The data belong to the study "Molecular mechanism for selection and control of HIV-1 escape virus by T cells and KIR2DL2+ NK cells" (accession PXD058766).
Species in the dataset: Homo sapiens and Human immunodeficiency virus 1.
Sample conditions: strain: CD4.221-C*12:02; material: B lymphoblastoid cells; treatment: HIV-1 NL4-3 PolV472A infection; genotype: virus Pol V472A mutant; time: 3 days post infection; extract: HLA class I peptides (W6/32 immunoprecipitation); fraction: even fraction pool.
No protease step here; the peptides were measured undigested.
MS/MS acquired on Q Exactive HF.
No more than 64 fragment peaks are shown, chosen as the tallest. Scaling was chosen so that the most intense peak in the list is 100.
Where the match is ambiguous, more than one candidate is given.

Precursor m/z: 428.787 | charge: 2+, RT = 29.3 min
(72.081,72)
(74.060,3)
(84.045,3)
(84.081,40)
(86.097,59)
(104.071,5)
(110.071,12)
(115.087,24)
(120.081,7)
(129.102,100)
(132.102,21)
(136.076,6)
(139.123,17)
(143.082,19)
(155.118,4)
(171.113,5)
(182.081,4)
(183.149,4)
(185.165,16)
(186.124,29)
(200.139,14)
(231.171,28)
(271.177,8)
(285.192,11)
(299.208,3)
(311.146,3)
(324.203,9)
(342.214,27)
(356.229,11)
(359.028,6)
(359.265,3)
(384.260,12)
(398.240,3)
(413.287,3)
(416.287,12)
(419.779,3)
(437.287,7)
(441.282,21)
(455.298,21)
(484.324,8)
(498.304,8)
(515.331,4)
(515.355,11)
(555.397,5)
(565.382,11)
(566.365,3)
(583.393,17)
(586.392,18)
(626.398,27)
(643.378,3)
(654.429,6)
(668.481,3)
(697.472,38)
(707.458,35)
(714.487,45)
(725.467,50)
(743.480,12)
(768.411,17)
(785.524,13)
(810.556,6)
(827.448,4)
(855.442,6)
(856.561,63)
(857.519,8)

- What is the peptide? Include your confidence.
  AAKAVGKVI [high]

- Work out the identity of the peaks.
  y1 (132.10) | y2 (231.17) | y3 (359.27) | y4 (416.29) | y5 (515.36) | y6 (586.39) | y7 (714.49) | y8 (785.52) | b2 (143.08) | b3 (271.18) | b4 (342.21) | b5 (441.28) | b6 (498.30) | b7 (626.40) | b8 (725.47) | b4-H2O (324.20) | b8-H2O (707.46) | a2 (115.09) | a5 (413.29) | a8 (697.47) | precursor-H2O++ (419.78) | precursor (856.56) | internal-AV (171.11) | internal-GK (186.12) | internal-AK (200.14) | internal-VGK (285.19) | internal-KAV (299.21) | internal-KAVG (356.23) | internal-VGKV (384.26) | imm. V (72.08) | imm. K-NH3 (84.08) | imm. L/I (86.10)

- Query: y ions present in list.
  y1, y2, y3, y4, y5, y6, y7 and y8.